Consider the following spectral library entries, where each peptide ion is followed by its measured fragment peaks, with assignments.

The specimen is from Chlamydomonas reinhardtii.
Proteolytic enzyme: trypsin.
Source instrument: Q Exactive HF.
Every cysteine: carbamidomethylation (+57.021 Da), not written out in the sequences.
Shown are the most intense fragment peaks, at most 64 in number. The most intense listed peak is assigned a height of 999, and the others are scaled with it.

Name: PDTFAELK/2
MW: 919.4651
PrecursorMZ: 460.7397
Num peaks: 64
109.065 25
110.071 52
111.055 25
120.081 104 imm F
129.102 172 y1-H2O
130.086 64 y1-NH3
133.085 30
136.075 70
145.049 88
147.113 107 y1
148.086 28
167.056 51
169.099 41
175.119 150
178.053 212
185.092 97 a2
186.148 27
202.108 80
210.025 719
212.019 32
213.087 96 b2
216.123 553
218.151 28
219.112 41
221.128 33
227.139 168
239.091 25
245.149 319
260.196 155 y2
275.206 57
296.120 25 b3-H2O
314.134 84 b3
320.158 39 internal TFA
341.018 37
346.137 36 internal DTF-H2O
348.151 99
359.028 999
364.150 78 internal DTF
371.228 63 y3-H2O
389.245 28 y3
401.204 31
415.194 42
423.191 30
426.216 40
429.088 229
435.187 147 internal DTFA
439.208 32
441.256 144
443.233 97
449.201 61 internal TFAE
494.191 43
504.251 47
532.234 44 b5
554.266 44
564.226 73
579.284 46
593.293 48
607.341 207 y5
618.313 55
643.265 63 b6-H2O
651.329 57
708.382 346 y6
719.354 80
823.407 581 y7
Confidence in the match: confident, 99%

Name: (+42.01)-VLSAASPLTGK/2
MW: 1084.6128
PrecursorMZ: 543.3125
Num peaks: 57
114.091 99 a1
128.107 25
181.170 21
183.149 12 internal PL-CO
199.180 29
204.134 22 y2
209.164 21
211.144 19 internal PL
227.175 234 a2
230.113 12 internal SAA
237.159 18 b2-H2O
255.170 61 b2
287.171 15 y3-H2O
294.180 27 internal PLT-H2O
298.176 22 internal SPL
299.134 15
305.181 167 y3
312.191 60 internal PLT
317.145 23 internal SAAS
324.191 61 b3-H2O
342.201 28 b3
369.213 37 internal ASPL
381.213 17
385.206 16
387.224 25
395.228 31 b4-H2O
396.184 18
399.224 24 internal SPLT
414.196 25
418.264 31 y4
438.236 10
452.253 11
456.243 11
470.261 11
479.296 13
497.308 82 y5-H2O
509.270 33
515.317 624 y5
523.286 14
524.886 55
526.865 20
527.280 41
560.908 14
584.338 34 y6-H2O
592.305 19
602.349 243 y6
610.318 39
622.327 37
628.329 38
655.379 26 y7-H2O
673.386 221 y7
744.423 235 y8
813.443 110 y9-H2O
826.418 21
831.454 999 y9
841.437 32
944.536 108 y10
Confidence in the match: probable, 85%

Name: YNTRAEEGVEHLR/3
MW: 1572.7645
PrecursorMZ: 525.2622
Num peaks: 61
102.055 16 imm E
110.072 27 imm H
111.056 11
125.071 11
129.102 73
134.071 13
136.076 124 imm Y
147.113 15
148.087 11
164.082 11
175.119 94 y1
178.053 82
192.999 18
203.093 12
210.025 182
233.094 13
249.100 12
255.145 28
272.172 202
288.204 48 y2
362.185 14
371.200 10
388.231 11
425.263 155 y3
443.233 29 internal NTRA
450.224 11
453.167 15
458.240 11 internal TRAE
466.237 14
475.214 28
480.222 17
485.284 102
488.742 14
493.266 12
496.731 13
500.281 58
507.237 15
509.279 16
511.236 14
536.296 44 y4-H2O
542.287 17
554.304 244 y4
591.833 68
598.304 18
632.334 24
641.366 499
648.836 144 y11²⁺
675.345 27
688.340 24
697.346 142 y12-NH3²⁺
705.861 582 y12²⁺
710.392 142 y6
722.900 999
735.343 35 b6
760.416 33
838.375 55
921.407 319 b8
927.495 283
992.482 83
1010.563 109
1173.627 326
Confidence in the match: confident, 99%